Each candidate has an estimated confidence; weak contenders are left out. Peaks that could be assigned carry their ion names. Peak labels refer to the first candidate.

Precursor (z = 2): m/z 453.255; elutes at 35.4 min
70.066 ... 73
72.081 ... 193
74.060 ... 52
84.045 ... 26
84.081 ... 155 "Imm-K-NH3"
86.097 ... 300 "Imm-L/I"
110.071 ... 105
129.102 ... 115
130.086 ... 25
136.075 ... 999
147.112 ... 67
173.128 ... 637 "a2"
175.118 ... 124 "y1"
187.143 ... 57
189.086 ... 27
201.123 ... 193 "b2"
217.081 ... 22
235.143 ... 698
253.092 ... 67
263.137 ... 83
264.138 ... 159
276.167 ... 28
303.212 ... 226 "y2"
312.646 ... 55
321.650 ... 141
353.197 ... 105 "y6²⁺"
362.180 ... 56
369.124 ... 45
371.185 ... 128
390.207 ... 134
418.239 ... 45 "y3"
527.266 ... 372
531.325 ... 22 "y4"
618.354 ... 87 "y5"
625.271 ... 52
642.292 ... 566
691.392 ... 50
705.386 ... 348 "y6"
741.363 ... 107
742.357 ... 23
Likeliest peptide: SLSSIDKR
ID confidence: high
PTMs: none | Chemical formula: C37H68N12O14 | Calculated monoisotopic mass: 904.4978 Da | Backbone bonds with an ion: 6 of 7 | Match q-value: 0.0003 | From protein: Diacylglycerol O-acyltransferase 1 (DGA1, Q08650) | Residues: 30-37 | Organism: Saccharomyces cerevisiae | Measured neutral mass: 904.495 Da | Residues the ladder does not order: S1-L2

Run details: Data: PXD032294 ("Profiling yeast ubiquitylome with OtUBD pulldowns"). The sample was taken from Saccharomyces cerevisiae. Sample details: material: whole cell lysate, affinity pulldown eluate; medium: YPD; time: mid-exponential phase. Enzymatic digestion was performed using trypsin. The measurements were made on Q Exactive.